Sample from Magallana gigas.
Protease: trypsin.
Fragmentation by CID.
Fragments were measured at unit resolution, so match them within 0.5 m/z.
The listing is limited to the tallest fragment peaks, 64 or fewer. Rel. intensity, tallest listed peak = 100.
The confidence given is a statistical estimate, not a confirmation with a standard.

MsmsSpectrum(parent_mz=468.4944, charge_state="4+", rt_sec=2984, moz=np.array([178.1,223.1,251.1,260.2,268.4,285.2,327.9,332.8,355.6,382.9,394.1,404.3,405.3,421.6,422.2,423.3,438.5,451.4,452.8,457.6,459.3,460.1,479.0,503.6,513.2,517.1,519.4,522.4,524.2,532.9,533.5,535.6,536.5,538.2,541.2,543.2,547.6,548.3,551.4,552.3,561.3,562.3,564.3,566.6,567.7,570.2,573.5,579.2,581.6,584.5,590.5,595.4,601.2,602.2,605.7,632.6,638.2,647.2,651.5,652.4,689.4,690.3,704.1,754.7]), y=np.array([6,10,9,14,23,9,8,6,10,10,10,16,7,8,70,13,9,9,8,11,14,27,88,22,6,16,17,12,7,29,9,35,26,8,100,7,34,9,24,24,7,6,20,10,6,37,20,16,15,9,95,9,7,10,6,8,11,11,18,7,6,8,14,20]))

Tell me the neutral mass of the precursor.
First m/z − 1.00728, then × 4: 1869.948 Da.

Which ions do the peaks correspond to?
a2 = 223.1, b2 = 251.1, y2 = 260.2, b7(2+) = 404.3, y7(2+) = 459.3, y8(2+) = 532.9, b9(2+) = 535.6, y13(3+) = 541.2, b5-H2O = 561.3, y14(3+) = 570.2, b5 = 579.2, y9(2+) = 590.5, y10(2+) = 647.2, y11(2+) = 704.1, y12(2+) = 754.7

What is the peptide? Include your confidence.
YSLTNIDFDRKEELK, probability 0.99

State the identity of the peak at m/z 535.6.
The peak at m/z 535.6 is the ion b9(2+), which here means the first 9 residues (YSLTNIDFD), charge 2+.